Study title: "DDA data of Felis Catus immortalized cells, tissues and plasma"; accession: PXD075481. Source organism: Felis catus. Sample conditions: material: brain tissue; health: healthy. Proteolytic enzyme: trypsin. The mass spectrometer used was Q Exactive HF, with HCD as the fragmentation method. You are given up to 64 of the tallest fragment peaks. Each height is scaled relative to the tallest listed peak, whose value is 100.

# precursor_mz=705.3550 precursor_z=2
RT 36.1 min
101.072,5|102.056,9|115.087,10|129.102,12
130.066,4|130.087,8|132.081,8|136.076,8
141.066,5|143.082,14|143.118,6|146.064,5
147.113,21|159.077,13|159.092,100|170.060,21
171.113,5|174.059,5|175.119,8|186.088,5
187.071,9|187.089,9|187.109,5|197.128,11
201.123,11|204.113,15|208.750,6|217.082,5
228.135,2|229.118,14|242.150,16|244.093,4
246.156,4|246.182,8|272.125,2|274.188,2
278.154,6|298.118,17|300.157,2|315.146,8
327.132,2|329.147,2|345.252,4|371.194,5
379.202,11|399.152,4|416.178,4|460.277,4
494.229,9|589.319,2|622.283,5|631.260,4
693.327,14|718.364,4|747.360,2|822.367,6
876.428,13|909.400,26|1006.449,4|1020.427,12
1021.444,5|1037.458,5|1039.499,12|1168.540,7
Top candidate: AAVEYGTEEDVVK
Estimated confidence: 0.90
Modifications: none
Chemical formula: C61H96N14O24
Calculated mass: 1408.6722 Da
Bonds covered: 10 of 12
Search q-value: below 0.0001
Protein match: Neurobeachin (NBEA, A0ABI7Z5N9)
Residues: 2099-2111
Taxon: Felis catus
Neutral mass: 1408.695 Da
Order not fixed by the main ion series: G6-T7
Labelled peaks:
y1	147.113
b3	242.150
b2	143.082
y8	876.428
y9	1039.499
y1-H2O	129.102
a2	115.087
Imm-E	102.056
y1-NH3	130.087
y2	246.182
Imm-Y	136.076
y10	1168.540
b4	371.194
y4	460.277
y3	345.252
y6	718.364
y5	589.319
int AVE	300.157